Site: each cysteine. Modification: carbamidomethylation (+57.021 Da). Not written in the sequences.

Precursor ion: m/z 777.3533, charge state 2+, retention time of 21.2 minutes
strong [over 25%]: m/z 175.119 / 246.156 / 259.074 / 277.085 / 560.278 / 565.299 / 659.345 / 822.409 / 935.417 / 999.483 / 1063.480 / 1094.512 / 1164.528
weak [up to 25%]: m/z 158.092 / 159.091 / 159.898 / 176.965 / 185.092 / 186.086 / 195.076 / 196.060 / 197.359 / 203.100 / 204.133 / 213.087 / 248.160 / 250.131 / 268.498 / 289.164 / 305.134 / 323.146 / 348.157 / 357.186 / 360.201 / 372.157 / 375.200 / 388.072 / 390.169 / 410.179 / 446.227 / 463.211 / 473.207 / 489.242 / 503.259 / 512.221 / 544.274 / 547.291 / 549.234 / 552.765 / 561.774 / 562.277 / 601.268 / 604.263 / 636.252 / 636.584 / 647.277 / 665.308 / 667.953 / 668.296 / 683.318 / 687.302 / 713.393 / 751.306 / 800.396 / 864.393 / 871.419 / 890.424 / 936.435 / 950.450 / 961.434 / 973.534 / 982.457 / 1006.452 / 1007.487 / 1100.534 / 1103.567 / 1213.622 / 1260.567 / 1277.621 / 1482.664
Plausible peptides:
1) EM[Oxidation]LTGAALM[Oxidation]DEANR | high
Modifications: oxidation on M2 and oxidation on M9
Formula: C61H104N18O25S2
Theoretical neutral mass: 1552.6861 Da
Error: +3.8 ppm
Cleavages seen: 12 of 13
Neutral mass: 1552.692 Da
Peak assignments:
- y1-NH3, 158.09
- y1, 175.12
- b2-CH4SO, 213.09
- b2-H2O, 259.07
- b2, 277.09
- y2, 289.16
- y3, 360.20
- b3-H2O, 372.16
- b3, 390.17
- b4-H2O, 473.21
- y4, 489.24
- b6-H2O, 601.27
- y5, 604.26
- y6-CH4SO, 687.30
- y6, 751.31
- y7, 864.39
- y8, 935.42
- b9, 950.45
- y10-CH4SO, 999.48
- y9, 1006.45
- y10, 1063.48
- y11-CH4SO, 1100.53
- y11, 1164.53
- y12-CH4SO, 1213.62
- y12-NH3, 1260.57
- y12, 1277.62

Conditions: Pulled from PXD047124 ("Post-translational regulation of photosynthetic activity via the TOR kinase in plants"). The sample analysed here came from Nicotiana benthamiana. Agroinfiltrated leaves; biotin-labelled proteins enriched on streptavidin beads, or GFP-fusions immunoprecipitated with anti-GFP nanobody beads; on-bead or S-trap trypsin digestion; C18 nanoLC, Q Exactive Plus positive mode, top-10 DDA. Enzyme used for proteolysis: trypsin. Fragmentation | HCD.